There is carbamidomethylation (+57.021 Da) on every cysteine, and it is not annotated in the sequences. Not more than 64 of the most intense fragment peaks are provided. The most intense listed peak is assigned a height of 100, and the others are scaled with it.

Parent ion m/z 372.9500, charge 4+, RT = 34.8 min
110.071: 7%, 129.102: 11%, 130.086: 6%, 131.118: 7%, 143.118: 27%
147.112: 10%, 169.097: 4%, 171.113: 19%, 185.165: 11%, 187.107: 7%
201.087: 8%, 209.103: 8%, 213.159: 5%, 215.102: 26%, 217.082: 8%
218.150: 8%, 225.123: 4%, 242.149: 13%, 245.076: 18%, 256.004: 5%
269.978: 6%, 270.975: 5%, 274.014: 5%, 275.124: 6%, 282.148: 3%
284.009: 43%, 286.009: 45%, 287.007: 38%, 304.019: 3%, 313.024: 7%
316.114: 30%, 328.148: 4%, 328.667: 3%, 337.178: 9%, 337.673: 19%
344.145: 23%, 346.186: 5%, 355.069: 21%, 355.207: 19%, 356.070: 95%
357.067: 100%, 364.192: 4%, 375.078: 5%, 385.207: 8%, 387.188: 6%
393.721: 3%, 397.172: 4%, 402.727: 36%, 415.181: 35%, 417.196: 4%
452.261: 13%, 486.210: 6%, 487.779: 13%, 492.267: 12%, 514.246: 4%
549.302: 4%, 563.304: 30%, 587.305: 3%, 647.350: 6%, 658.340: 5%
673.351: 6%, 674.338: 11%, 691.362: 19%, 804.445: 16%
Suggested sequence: VDEAVAVLQAHHAK isolated at M+1
Confidence in the match: strong
Modifications: none
Elemental formula: C65H106N20O20
Calculated monoisotopic mass: 1486.7892 Da
Measured neutral mass: 1487.771 Da (M+1 peak)
Labelled peaks:
110.071: 7% <imm. H>, 129.102: 11% <y1-H2O>, 130.086: 6% <y1-NH3>, 131.118: 7% <n/a>, 143.118: 27% <n/a>
147.112: 10% <y1>, 169.097: 4% <n/a>, 171.113: 19% <n/a>, 185.165: 11% <n/a>, 187.107: 7% <a2>
201.087: 8% <n/a>, 209.103: 8% <n/a>, 213.159: 5% <n/a>, 215.102: 26% <b2>, 217.082: 8% <n/a>
218.150: 8% <y2>, 225.123: 4% <n/a>, 242.149: 13% <int. AVA>, 245.076: 18% <n/a>, 256.004: 5% <n/a>
269.978: 6% <n/a>, 270.975: 5% <n/a>, 274.014: 5% <n/a>, 275.124: 6% <n/a>, 282.148: 3% <n/a>
284.009: 43% <n/a>, 286.009: 45% <n/a>, 287.007: 38% <n/a>, 304.019: 3% <n/a>, 313.024: 7% <n/a>
316.114: 30% <int. DEA>, 328.148: 4% <n/a>, 328.667: 3% <n/a>, 337.178: 9% <n/a>, 337.673: 19% <y6-NH3++>
344.145: 23% <b3>, 346.186: 5% <y6++>, 355.069: 21% <n/a>, 355.207: 19% <y3>, 356.070: 95% <n/a>
357.067: 100% <n/a>, 364.192: 4% <n/a>, 375.078: 5% <n/a>, 385.207: 8% <n/a>, 387.188: 6% <a4>
393.721: 3% <n/a>, 397.172: 4% <b4-H2O>, 402.727: 36% <y7++>, 415.181: 35% <b4>, 417.196: 4% <int. AHHA>
452.261: 13% <y8++>, 486.210: 6% <n/a>, 487.779: 13% <y9++>, 492.267: 12% <y4>, 514.246: 4% <b5>
549.302: 4% <n/a>, 563.304: 30% <y5>, 587.305: 3% <n/a>, 647.350: 6% <n/a>, 658.340: 5% <n/a>
673.351: 6% <n/a>, 674.338: 11% <y6-NH3>, 691.362: 19% <y6>, 804.445: 16% <y7>

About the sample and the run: The analysed material came from Homo sapiens. The digest was prepared with trypsin. Which fragmentation method? HCD.